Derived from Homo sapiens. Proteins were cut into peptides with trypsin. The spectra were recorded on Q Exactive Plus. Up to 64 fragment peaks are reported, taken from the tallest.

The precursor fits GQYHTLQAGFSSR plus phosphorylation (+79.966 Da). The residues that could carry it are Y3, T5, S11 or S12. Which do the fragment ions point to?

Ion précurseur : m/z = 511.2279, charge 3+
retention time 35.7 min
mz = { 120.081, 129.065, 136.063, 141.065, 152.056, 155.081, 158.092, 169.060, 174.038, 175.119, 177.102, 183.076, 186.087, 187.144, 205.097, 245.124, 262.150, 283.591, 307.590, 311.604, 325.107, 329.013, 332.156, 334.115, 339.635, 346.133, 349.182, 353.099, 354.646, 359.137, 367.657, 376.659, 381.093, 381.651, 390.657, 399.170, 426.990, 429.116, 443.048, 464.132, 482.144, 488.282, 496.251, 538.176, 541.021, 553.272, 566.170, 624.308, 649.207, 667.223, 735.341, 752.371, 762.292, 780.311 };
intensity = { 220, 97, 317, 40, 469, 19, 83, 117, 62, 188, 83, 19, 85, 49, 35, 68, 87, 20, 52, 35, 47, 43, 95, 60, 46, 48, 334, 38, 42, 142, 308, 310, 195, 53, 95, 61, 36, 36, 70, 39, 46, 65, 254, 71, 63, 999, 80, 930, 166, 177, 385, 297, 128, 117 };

Y3 fits b4++ at 283.591, b3 at 429.116 and b4 at 566.170; the alternative, T5, fails to. Putting the modification on Y3 matches y3 at 349.182, y5 at 553.272 and y6 at 624.308; putting it on S11 does not. Evidence: y3 at 349.182, y5 at 553.272 and y6 at 624.308. Fits Y3. Does not fit S12. Y3 is the modified position, so the peptide reads GQY[Phospho]HTLQAGFSSR.

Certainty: 99%
Marked peaks: 120.081 imm(F); 129.065 int AG; 158.092 a2; 169.060 b2-NH3; 175.119 y1; 177.102 int GF-CO; 186.087 b2; 205.097 int GF; 245.124 y2-NH3; 262.150 y2; 283.591 b4++; 325.107 b5-H2O++; 332.156 y3-NH3; 334.115 b5++; 349.182 y3; 353.099 int Y[Phospho]H-CO; 381.093 int Y[Phospho]H; 381.651 b6-H2O++; 390.657 b6++; 429.116 b3; 464.132 int Y[Phospho]HT-H2O; 482.144 int Y[Phospho]HT; 496.251 y4; 538.176 a4; 553.272 y5; 566.170 b4; 624.308 y6; 649.207 b5-H2O; 667.223 b5; 735.341 y7-NH3; 752.371 y7; 762.292 b6-H2O; 780.311 b6